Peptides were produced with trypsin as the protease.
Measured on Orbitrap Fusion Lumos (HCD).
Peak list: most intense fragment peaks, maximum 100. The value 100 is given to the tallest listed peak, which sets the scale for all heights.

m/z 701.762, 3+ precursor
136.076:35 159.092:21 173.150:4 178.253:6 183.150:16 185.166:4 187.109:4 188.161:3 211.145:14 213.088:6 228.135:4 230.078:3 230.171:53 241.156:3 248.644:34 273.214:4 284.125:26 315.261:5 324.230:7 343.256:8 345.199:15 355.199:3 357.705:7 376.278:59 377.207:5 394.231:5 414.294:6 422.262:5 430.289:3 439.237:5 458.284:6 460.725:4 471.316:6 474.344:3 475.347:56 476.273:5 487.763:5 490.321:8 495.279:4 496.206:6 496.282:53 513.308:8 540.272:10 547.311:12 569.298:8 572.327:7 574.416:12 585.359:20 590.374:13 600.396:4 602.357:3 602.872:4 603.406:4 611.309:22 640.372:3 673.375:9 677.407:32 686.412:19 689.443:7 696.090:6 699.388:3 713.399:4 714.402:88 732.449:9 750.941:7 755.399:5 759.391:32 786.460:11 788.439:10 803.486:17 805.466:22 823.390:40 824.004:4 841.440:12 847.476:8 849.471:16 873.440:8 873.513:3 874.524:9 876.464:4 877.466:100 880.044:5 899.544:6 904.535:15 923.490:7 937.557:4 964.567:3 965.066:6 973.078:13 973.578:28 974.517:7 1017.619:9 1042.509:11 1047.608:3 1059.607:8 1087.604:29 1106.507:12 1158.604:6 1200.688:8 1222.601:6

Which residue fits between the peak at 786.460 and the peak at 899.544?
It works out to 113.084, which fits leucine or isoleucine (L/I) (residue mass 113.084).

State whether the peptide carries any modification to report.
Yes. The peptide carries the following: a TMT 6/10/11-plex tag on the N-terminus, a TMT 6/10/11-plex tag on K7 and a TMT 6/10/11-plex tag on K12.

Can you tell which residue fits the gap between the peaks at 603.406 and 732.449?
A difference of 129.043 is observed; it matches glutamate (E), residue mass 129.043.

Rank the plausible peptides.
#1 [+229.1629]-DLNTIIK[+229.1629]DEINK[+229.1629] (0.99)

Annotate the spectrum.
  230.17 whole tag
  345.20 b1
  376.28 y1
  430.29 a2
  458.28 b2
  490.32 y2
  572.33 b3
  602.87 y6 2+
  603.41 y3
  673.38 b4
  696.09 p-NH3 3+
  732.45 y4
  750.94 b9 2+
  786.46 b5
  847.48 y5
  880.04 y11 2+
  899.54 b6

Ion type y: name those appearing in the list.
y1, y2, y3, y4, y5, y6 and y11.